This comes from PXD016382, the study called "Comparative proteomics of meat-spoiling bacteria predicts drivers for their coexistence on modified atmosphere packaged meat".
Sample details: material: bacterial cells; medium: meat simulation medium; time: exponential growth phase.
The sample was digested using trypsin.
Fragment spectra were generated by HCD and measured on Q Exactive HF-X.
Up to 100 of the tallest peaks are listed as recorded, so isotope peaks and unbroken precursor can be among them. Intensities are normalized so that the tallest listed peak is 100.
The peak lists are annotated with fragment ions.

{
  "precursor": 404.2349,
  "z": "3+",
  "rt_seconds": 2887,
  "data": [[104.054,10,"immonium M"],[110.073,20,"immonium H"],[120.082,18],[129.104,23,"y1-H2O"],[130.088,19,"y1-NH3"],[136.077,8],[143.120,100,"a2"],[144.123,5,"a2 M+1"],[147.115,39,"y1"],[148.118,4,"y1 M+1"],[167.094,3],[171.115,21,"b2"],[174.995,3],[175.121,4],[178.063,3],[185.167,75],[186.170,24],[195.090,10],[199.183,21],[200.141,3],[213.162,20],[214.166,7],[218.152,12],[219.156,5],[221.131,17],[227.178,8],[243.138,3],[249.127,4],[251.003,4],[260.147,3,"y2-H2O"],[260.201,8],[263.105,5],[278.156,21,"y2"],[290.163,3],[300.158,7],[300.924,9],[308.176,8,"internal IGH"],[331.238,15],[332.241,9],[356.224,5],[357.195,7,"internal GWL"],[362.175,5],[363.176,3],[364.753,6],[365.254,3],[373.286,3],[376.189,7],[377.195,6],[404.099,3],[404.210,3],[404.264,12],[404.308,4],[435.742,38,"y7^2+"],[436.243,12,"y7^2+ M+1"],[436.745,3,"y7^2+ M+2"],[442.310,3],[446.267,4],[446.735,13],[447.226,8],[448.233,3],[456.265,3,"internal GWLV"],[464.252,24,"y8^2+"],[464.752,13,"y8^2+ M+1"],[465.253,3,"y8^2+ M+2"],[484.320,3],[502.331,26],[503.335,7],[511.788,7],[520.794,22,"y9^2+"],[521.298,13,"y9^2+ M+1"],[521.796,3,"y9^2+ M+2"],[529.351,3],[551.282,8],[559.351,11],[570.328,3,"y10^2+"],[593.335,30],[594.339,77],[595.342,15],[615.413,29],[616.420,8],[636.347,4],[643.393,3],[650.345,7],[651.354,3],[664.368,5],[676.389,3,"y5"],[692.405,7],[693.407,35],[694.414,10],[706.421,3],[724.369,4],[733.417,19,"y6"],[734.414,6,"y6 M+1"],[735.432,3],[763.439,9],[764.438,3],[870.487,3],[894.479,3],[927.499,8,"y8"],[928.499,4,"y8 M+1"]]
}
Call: AVIGHGWLVMK
Match confidence: 99%
Mods: none
Formula: C57H91N15O12S
Precursor error: +11.2 ppm
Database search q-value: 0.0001
From protein: Methionine--tRNA ligase (metG, A0AB35FXN5)
Location: 328-338
Precursor neutral mass: 1209.683 Da
Residues the ladder does not order: W7-V9